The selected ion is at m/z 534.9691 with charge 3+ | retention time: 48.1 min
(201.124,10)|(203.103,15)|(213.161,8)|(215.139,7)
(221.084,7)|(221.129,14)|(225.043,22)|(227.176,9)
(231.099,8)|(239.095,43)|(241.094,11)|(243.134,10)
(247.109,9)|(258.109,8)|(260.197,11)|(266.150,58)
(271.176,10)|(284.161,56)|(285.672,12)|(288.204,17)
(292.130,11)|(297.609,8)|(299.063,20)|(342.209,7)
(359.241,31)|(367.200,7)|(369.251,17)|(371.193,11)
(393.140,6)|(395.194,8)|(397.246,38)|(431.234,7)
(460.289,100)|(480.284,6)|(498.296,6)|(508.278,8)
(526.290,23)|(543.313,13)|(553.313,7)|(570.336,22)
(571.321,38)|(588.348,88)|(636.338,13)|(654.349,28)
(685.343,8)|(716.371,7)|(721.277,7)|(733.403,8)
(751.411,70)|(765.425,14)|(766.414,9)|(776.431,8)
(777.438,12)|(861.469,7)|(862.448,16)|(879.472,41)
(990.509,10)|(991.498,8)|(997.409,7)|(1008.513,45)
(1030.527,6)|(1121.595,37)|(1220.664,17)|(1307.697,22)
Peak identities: internal-VL 213.161, internal-LE-CO 215.139, internal-LE 243.134, internal-EQ 258.109, internal-VPS-H2O 266.150, y2-NH3 271.176, internal-VPS 284.161, y5-H2O++ 285.672, y2 288.204, internal-QY 292.130, y3 359.241, y6-H2O++ 367.200, internal-LEQ 371.193, internal-PSVL 397.246, y7-H2O++ 431.234, y4 460.289, internal-PSVLE 526.290, y5-H2O 570.336, y5-NH3 571.321, y5 588.348, y11++ 654.349, y6-H2O 733.403, y6 751.411, y7-NH3 862.448, y7 879.472, y8-H2O 990.509, y8 1008.513, y9 1121.595, y10 1220.664, y11 1307.697
Proposed peptide: VVPSVLEQYQTALR, probability 99%
Modified residues: none
Formula: C72H119N19O22
Calculated monoisotopic mass: 1601.8777 Da
Precursor error: +4.8 ppm
Explained intensity: 70%
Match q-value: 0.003
Observed mass: 1601.885 Da
Peptide ends: one end was not made by the enzyme
Residues the ladder does not order: V1-P3, L13-R14

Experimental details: Species of origin: Galleria mellonella. Sample conditions: material: saliva; time: larva; medium: beeswax. Protease for the digest: trypsin. Which instrument? Q Exactive HF.